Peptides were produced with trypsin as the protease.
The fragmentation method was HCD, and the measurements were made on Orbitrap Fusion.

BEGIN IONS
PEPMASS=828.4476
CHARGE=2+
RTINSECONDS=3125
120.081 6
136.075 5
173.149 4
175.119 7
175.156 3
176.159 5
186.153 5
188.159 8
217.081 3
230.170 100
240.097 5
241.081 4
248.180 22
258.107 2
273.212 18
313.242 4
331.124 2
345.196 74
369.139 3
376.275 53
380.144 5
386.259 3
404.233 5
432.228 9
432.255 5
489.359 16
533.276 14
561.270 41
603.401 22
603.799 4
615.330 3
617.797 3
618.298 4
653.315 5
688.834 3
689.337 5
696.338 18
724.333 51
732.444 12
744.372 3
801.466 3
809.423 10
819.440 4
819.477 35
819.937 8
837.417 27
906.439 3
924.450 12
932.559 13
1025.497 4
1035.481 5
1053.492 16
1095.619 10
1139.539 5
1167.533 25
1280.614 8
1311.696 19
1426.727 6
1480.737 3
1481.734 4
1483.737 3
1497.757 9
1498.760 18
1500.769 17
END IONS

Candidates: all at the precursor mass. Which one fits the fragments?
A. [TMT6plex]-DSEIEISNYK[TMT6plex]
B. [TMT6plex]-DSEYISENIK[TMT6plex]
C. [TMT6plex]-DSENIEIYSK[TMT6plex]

The answer is [TMT6plex]-DSEYISENIK[TMT6plex], option B. Match counts for b and y ions: 7 for A, 17 for B and 7 for C.

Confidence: confident, 99%
Peak annotations: {"230.170": "tag ion", "345.196": "b1", "376.275": "y1", "724.333": "b4", "561.270": "b3", "819.477": "y5", "837.417": "b5", "1167.533": "b8", "603.401": "y3", "1311.696": "y9", "696.338": "a4", "1053.492": "b7", "489.359": "y2", "533.276": "a3", "932.559": "y6", "732.444": "y4", "924.450": "b6", "1095.619": "y7", "809.423": "a5", "432.228": "b2", "819.937": "p-NH3^2", "1280.614": "b9", "404.233": "a2", "1139.539": "a8", "136.075": "Y immonium", "1035.481": "b7-H2O", "380.144": "int. SEY", "1025.497": "a7", "819.440": "p-H2O^2", "906.439": "b6-H2O", "217.081": "int. SE", "801.466": "y5-H2O", "331.124": "int. SEN"}